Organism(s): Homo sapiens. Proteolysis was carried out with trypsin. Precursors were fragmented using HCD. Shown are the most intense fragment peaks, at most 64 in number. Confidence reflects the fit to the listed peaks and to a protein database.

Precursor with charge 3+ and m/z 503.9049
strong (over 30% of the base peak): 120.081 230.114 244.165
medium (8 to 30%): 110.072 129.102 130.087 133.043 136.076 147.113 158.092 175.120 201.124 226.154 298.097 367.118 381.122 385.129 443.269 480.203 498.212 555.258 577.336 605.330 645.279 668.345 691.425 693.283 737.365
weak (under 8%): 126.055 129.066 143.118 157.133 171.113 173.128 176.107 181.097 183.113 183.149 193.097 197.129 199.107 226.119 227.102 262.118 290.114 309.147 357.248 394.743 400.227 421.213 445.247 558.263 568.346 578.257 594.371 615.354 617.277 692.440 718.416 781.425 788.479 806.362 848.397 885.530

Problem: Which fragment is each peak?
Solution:
ion	m/z
imm(H)	110.072
imm(F)	120.081
y1-H2O	129.102
y1-NH3	130.087
a1	133.043
imm(Y)	136.076
y1	147.113
internal-SL-CO	173.128
internal-SL-H2O	183.113
internal-SL	201.124
y2-H2O	226.154
y2	244.165
b2	298.097
y3	357.248
b3-H2O	367.118
internal-C(+57.02)GY	381.122
b3	385.129
b4-H2O	480.203
b4	498.212
y5	577.336
b5	645.279
y6	737.365
y7-NH3	848.397

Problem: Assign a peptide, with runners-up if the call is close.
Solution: C(+57.02)HSLFQC(+57.02)GYLPK
ID confidence: 99%
Close rivals: none

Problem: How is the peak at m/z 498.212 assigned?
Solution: For m/z 498.212, the assignment is b4: the first 4 residues (CHSL), charge 1+.

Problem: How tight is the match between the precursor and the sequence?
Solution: Calculated m/z: 503.9041; error: +1.6 ppm.